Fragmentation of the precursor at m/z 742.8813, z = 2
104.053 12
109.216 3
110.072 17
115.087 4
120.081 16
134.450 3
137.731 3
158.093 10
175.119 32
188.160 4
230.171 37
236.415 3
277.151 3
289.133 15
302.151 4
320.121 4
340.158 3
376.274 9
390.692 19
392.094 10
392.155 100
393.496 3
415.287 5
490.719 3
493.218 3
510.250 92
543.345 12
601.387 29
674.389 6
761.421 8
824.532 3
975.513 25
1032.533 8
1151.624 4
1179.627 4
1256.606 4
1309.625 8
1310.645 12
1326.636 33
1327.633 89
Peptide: [TMT6plex]-KGQMSVDGFMR, probability 65%; alternatively K[TMT6plex]GQMSVDGFMR, probability 20%
The doubt is over which residue is modified.
Peak labels for the first candidate:
104.053 12 immonium M
109.216 3 unknown
110.072 17 unknown
115.087 4 unknown
120.081 16 immonium F
134.450 3 unknown
137.731 3 unknown
158.093 10 y1-17
175.119 32 y1
188.160 4 unknown
230.171 37 whole tag
236.415 3 unknown
277.151 3 unknown
289.133 15 y2-17
302.151 4 unknown
320.121 4 unknown
340.158 3 unknown
376.274 9 unknown
390.692 19 unknown
392.094 10 unknown
392.155 100 unknown
393.496 3 unknown
415.287 5 b2
490.719 3 unknown
493.218 3 y4-17
510.250 92 y4
543.345 12 b3
601.387 29 unknown
674.389 6 b4
761.421 8 b5
824.532 3 unknown
975.513 25 b7
1032.533 8 b8
1151.624 4 unknown
1179.627 4 unknown
1256.606 4 unknown
1309.625 8 unknown
1310.645 12 b10
1326.636 33 unknown
1327.633 89 unknown

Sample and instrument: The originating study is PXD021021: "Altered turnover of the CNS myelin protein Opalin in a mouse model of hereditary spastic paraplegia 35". Sample: Mus musculus. Conditions of this sample: material: brain myelin; mixed conditions: wild type and FA2H knockout at 6, 13 and 17 months. Enzyme: trypsin. Instrument | LTQ Orbitrap Velos. Peaks come from MaxQuant's processed lists, in which most multiply charged fragments are given as 1+.